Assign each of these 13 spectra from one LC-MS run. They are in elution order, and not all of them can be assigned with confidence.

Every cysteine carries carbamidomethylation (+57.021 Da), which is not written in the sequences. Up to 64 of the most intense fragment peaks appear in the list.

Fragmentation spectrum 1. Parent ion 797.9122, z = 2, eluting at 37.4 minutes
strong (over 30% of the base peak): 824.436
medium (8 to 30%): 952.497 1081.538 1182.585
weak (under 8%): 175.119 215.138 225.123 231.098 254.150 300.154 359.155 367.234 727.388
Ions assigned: 175.119 [y1] | 215.138 [a2] | 225.123 [b2-18] | 231.098 [internal TE] | 300.154 [b3] | 359.155 [internal TEQ] | 727.388 [y8] | 824.436 [y9] | 952.497 [y10] | 1081.538 [y11] | 1182.585 [y12]
Putative peptide: ELGLTEQPPAAGGAQR
Probability correct: 90%
Formula: C67H111N21O24; Bonds covered: 7 of 15

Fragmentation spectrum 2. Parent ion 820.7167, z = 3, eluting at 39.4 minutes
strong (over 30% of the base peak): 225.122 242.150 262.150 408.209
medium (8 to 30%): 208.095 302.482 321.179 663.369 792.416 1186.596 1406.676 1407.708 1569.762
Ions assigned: 225.122 [b2-17] | 242.150 [b2] | 321.179 [y3] | 408.209 [y4] | 663.369 [y7] | 792.416 [y8] | 1186.596 [y12] | 1406.676 [y14] | 1569.762 [y15]
Putative peptide: LQM(+15.99)DSTAQYGYGSLHEGVVSSSK
Probability correct: 90%
Formula: C104H162N28O39S; Bonds covered: 8 of 22

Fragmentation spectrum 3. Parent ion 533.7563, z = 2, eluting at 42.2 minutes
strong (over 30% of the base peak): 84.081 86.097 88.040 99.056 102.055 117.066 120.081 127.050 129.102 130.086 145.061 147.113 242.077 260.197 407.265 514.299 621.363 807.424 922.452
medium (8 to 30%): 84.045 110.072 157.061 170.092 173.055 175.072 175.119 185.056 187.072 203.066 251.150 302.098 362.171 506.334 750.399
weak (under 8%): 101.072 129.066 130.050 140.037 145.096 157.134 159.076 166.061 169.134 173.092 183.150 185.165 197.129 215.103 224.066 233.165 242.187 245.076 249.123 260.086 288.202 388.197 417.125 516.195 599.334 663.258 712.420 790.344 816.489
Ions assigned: 84.045 [imm E-18] | 84.081 [imm K-17] | 86.097 [imm L/I] | 88.040 [imm D] | 102.055 [imm E] | 117.066 [a2] | 120.081 [imm F] | 127.050 [b2-18] | 129.102 [y1-18] | 130.086 [y1-17] | 145.061 [b2] | 147.113 [y1] | 159.076 [internal GE-28] | 173.055 [internal DG] | 175.072 [internal SD-28] | 185.056 [internal SD-18] | 187.072 [internal GE] | 203.066 [internal SD] | 215.103 [internal DV] | 242.077 [b3-18] | 242.187 [y2-18] | 245.076 [internal ED] | 260.086 [b3] | 260.197 [y2] | 302.098 [internal DGE] | 362.171 [internal DVF] | 407.265 [y3] | 417.125 [internal DGED] | 506.334 [y4] | 621.363 [y5] | 750.399 [y6] | 807.424 [y7] | 922.452 [y8]
Putative peptide: GSDGEDVFLK
Probability correct: 99%
Formula: C46H71N11O18; Bonds covered: 8 of 9

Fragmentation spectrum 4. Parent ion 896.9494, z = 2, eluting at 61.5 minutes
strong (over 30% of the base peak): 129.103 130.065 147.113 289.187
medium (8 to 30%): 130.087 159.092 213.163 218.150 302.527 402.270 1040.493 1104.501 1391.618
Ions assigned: 129.103 [y1-18] | 130.087 [y1-17] | 147.113 [y1] | 159.092 [imm W] | 218.150 [y2] | 289.187 [y3] | 402.270 [y4] | 1040.493 [b10-64] | 1104.501 [b10] | 1391.618 [b12]
Putative peptide: RGELSIM(+15.99)ADDWTIAAK
Probability correct: 90%
Formula: C77H125N21O26S; Bonds covered: 5 of 15

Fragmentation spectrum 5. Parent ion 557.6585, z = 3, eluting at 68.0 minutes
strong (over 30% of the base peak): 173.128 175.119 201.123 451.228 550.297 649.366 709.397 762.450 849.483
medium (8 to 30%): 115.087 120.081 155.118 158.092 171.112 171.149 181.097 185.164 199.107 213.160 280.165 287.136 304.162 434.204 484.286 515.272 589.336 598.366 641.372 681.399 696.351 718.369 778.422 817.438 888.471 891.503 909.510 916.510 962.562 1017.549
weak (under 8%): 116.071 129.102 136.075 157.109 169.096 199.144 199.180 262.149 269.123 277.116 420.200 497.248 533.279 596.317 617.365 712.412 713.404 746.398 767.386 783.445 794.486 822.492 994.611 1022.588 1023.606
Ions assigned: 120.081 [imm F] | 157.109 [y1-18] | 158.092 [y1-17] | 171.149 [internal VV-28] | 173.128 [internal LS-28] | 175.119 [y1] | 185.164 [a2] | 199.144 [internal VV] | 201.123 [internal LS] | 213.160 [b2] | 277.116 [internal FE] | 287.136 [y2-17] | 304.162 [y2] | 434.204 [y3-17] | 451.228 [y3] | 484.286 [b4] | 497.248 [internal RDPQ] | 550.297 [y4] | 649.366 [y5] | 681.399 [a6] | 709.397 [b6] | 762.450 [y6] | 794.486 [a7] | 822.492 [b7] | 849.483 [y7] | 891.503 [b8-18] | 909.510 [b8] | 962.562 [y8] | 1022.588 [b9]
Putative peptide: LVRDPQLSIVVFER
Probability correct: 99%
Formula: C76H127N21O21; Bonds covered: 10 of 13

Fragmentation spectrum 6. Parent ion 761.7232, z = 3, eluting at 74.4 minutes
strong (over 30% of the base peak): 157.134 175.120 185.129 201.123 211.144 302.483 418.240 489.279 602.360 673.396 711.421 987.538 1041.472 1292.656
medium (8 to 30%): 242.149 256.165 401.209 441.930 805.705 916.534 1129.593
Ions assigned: 157.134 [internal AL-28] | 175.120 [y1] | 185.129 [internal AL] | 211.144 [internal LP] | 256.165 [b3] | 401.209 [y4-17] | 418.240 [y4] | 489.279 [y5] | 602.360 [y6] | 673.396 [y7] | 1129.593 [y12] | 1292.656 [y13]
Putative peptide: AALPDAPFHAYAAGEQALASGVR
Probability correct: 90%
Formula: C102H155N29O31; Bonds covered: 8 of 22

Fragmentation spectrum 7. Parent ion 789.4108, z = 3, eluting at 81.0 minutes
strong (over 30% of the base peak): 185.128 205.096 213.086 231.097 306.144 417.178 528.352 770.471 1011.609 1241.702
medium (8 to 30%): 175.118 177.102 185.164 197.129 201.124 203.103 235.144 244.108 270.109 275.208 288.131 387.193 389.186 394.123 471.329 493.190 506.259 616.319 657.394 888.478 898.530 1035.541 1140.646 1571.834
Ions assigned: 177.102 [a2] | 197.129 [internal PV] | 201.124 [internal VT] | 203.103 [internal TE-28] | 205.096 [b2] | 213.086 [internal TE-18] | 231.097 [internal TE] | 275.208 [y2] | 288.131 [b3-18] | 306.144 [b3] | 394.123 [internal YDD] | 417.178 [b4-18] | 471.329 [y4] | 493.190 [internal VYDD] | 528.352 [y5] | 657.394 [y6] | 770.471 [y7] | 898.530 [y8] | 1011.609 [y9] | 1140.646 [y10] | 1241.702 [y11]
Putative peptide: FGTEVVYDDVTELQLEGPVKK
Probability correct: 99%
Formula: C107H168N24O36; Bonds covered: 11 of 20

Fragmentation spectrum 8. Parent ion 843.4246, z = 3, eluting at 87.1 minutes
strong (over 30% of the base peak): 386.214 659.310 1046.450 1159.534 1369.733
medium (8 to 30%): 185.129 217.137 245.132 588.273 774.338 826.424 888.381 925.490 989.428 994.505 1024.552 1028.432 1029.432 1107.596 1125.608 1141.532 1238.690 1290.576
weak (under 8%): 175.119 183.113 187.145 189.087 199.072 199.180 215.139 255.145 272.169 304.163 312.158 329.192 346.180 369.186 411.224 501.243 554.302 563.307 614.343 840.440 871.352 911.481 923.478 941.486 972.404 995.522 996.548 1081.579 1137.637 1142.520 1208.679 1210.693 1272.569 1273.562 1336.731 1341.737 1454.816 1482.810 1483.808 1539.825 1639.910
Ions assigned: 175.119 [y1] | 185.129 [b2] | 187.145 [internal TL-28] | 215.139 [internal TL] | 217.137 [internal LM-28] | 245.132 [internal LM] | 255.145 [y2-17] | 272.169 [y2] | 312.158 [internal PDV] | 329.192 [y3] | 346.180 [internal TLM] | 369.186 [y4-17] | 386.214 [y4] | 411.224 [internal PDVV] | 501.243 [y5] | 554.302 [b10-18^2] | 563.307 [b10^2] | 588.273 [y6] | 614.343 [b5] | 659.310 [y7] | 774.338 [y8] | 826.424 [b7] | 871.352 [y9-17] | 888.381 [y9] | 925.490 [b8] | 972.404 [y10-17] | 989.428 [y10] | 1024.552 [b9] | 1028.432 [y11-18] | 1029.432 [y11-17] | 1046.450 [y11] | 1107.596 [b10-18] | 1125.608 [b10] | 1141.532 [y12-18] | 1142.520 [y12-17] | 1159.534 [y12] | 1210.693 [a11] | 1238.690 [b11] | 1272.569 [y13-18] | 1273.562 [y13-17] | 1290.576 [y13] | 1341.737 [a12] | 1369.733 [b12] | 1454.816 [a13] | 1482.810 [b13] | 1539.825 [b14]
Putative peptide: IASWRPDVVTLMIGTNDASDGGPR
Probability correct: 99%
Formula: C108H174N32O36S; Bonds covered: 19 of 23

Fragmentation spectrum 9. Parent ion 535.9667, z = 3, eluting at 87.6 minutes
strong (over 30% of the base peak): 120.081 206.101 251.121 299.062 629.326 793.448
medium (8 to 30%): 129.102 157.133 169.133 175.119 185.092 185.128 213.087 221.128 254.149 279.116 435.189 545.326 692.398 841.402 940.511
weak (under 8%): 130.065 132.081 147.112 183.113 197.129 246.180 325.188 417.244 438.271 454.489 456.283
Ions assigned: 157.133 [a2] | 175.119 [y1] | 185.128 [b2] | 417.244 [y3] | 438.271 [b5-18] | 456.283 [b5] | 629.326 [y5] | 841.402 [y7]
Putative peptide: ALLSAIPVPDPDIER
Probability correct: 90%
Formula: C72H120N18O23; Bonds covered: 6 of 14

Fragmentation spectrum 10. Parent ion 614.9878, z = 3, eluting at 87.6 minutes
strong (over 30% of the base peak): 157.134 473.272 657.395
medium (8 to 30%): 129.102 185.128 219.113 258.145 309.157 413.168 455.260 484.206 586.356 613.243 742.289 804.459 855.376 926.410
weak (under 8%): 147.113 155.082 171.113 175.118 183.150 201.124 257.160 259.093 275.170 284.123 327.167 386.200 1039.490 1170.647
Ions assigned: 129.102 [y1-18] | 147.113 [y1] | 155.082 [internal PG] | 157.134 [a2] | 185.128 [b2] | 219.113 [internal FA] | 257.160 [y2-18] | 258.145 [y2-17] | 259.093 [internal EE] | 275.170 [y2] | 284.123 [internal PGE] | 309.157 [internal PTQ-18] | 327.167 [internal PTQ] | 413.168 [internal PGEE] | 455.260 [y4-18] | 473.272 [y4] | 484.206 [internal PGEEA] | 586.356 [y5] | 613.243 [internal PGEEAE] | 657.395 [y6] | 804.459 [y7] | 926.410 [b9] | 1039.490 [b10]
Putative peptide: LAPGEEAEELFAIPTQK
Probability correct: 99%
Formula: C83H131N19O28; Bonds covered: 8 of 16

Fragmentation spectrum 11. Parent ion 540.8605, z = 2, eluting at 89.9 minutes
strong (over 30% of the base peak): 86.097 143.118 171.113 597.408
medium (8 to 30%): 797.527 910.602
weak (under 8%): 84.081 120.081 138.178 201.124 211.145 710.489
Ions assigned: 86.097 [imm L/I] | 143.118 [a2] | 171.113 [b2] | 201.124 [internal LS] | 211.145 [internal LP] | 597.408 [y5] | 710.489 [y6] | 797.527 [y7] | 910.602 [y8]
Putative peptide: AVLSLPLVLR
Probability correct: 90%
Formula: C51H93N13O12; Bonds covered: 4 of 9

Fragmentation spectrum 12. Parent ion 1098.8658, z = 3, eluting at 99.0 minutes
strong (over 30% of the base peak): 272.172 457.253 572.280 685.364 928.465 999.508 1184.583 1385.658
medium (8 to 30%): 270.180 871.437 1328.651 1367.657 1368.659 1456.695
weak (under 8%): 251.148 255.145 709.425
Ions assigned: 255.145 [y2-17] | 270.180 [b3] | 272.172 [y2] | 457.253 [y4] | 572.280 [y5] | 685.364 [y6] | 709.425 [b8] | 871.437 [y7] | 928.465 [y8] | 999.508 [y9] | 1184.583 [y11] | 1385.658 [y14] | 1456.695 [y15]
Putative peptide: VAVTGPLADDAQTQLGDWAGGSGQAGWLDGQPR
Probability correct: 90%
Formula: C142H216N42O49; Bonds covered: 12 of 32

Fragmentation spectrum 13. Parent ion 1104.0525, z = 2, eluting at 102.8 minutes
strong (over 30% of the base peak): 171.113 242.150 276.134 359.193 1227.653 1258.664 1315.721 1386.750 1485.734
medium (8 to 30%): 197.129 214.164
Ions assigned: 276.134 [b2] | 1227.653 [y11] | 1485.734 [y13]
Putative peptide: FQTVM(+15.99)VEEPDVEDAISILR
Probability correct: 60%

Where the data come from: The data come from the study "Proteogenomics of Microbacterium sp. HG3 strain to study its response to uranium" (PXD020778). Sample origin: Microbacterium sp. Sample details: strain: HG3. The protease used was trypsin. Measurements were performed with Q Exactive HF as the instrument.